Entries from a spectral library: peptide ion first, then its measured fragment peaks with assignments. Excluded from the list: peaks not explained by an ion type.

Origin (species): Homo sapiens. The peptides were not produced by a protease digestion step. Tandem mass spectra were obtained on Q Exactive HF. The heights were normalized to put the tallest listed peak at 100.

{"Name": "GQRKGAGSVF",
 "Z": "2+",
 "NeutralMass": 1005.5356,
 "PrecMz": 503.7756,
 "mz": [813.47,1006.54,841.47,742.39,724.39,72.08,823.45,166.09,655.36,120.08,714.40,598.34,186.09,265.16,84.08,470.28,101.07,84.05,299.68,527.30],
 "I": [100,74,28,26,23,19,16,16,13,10,6,5,4,4,2,2,2,2,2,1],
 "ann": ["a9","parent","b9","b8","b8-18","imm. V","b9-18","y1","b7","imm. F","a8","b6","b2","y2","imm. K-17","b4","imm. Q","imm. Q-17","b6^2","b5"]}
Confidence: confident

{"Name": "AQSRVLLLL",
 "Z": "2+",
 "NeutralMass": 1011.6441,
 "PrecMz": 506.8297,
 "mz": [86.10,768.47,655.39,881.56,132.10,740.48,245.19,627.40,813.55,227.18,72.08,853.57,542.30,200.10,443.24,213.16],
 "I": [100,86,27,26,25,20,12,11,10,4,4,3,3,3,2,2],
 "ann": ["imm. L/I","b7","b6","b8","y1","a7","y2","a6","y7","y2-18","imm. V","a8","b5","b2","b4","int. VL"]}
Confidence: confident

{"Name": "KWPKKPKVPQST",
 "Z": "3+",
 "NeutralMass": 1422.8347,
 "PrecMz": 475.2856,
 "mz": [120.07,298.15,189.09,207.10,159.09,756.42,432.21,315.18,678.47,354.25,1109.67,102.06,325.22,540.33,1089.69,545.35,326.20,378.72,609.38,101.07,334.72,297.17,415.18,550.34,739.40,412.23],
 "I": [100,86,63,46,41,34,30,29,29,28,26,25,20,19,17,10,10,9,9,8,7,7,7,7,6,6],
 "ann": ["y1","b2-17","y2-18","y2","imm. W","y7","y4","b2","int. PKKPKV","int. PKK","y10","y1-18","int. PKV","b4","b9","b9^2","b5-17^2","y7^2","b10^2","imm. Q","b5^2","b2-18","y4-17","int. PKVPQ","y7-17","b3"]}
Confidence: confident

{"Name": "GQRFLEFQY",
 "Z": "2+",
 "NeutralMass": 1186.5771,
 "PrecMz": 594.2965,
 "mz": [731.38,120.08,878.45,86.10,182.08,703.39,136.08,293.11,1006.51,101.07,292.13,84.05,276.13,850.46,342.19,602.35,978.51,489.26,186.09,102.06],
 "I": [100,73,38,30,18,17,17,16,16,15,14,12,11,9,9,7,6,4,3,3],
 "ann": ["b6","imm. F","b7","imm. L/I","y1","a6","imm. Y","y2-17","b8","imm. Q","y2-18","imm. E-18","int. FQ","a7","b3","b5","a8","b4","b2","imm. E"]}
Confidence: confident

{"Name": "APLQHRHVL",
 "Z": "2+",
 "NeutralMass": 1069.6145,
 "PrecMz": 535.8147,
 "mz": [1070.62,999.59,86.10,840.46,902.53,911.53,789.45,939.53,661.39,169.10,812.46,141.10,982.56,524.33,769.42,703.40,264.17,110.07,410.24,412.22,282.18,772.42,368.23,101.07,339.20,231.17,547.30],
 "I": [100,45,31,29,24,24,24,22,21,11,11,9,7,6,6,4,4,3,3,3,3,3,2,2,2,2,2],
 "ann": ["parent","y8","imm. L/I","b7","y7","a8","y6","b8","y5","b2","a7","a2","y8-17","y4","int. PLQHRH","b6","b3-18","imm. H","b4","b7-17^2","b3","y6-17","y3","imm. Q","int. PLQ","y2","b5"]}
Confidence: confident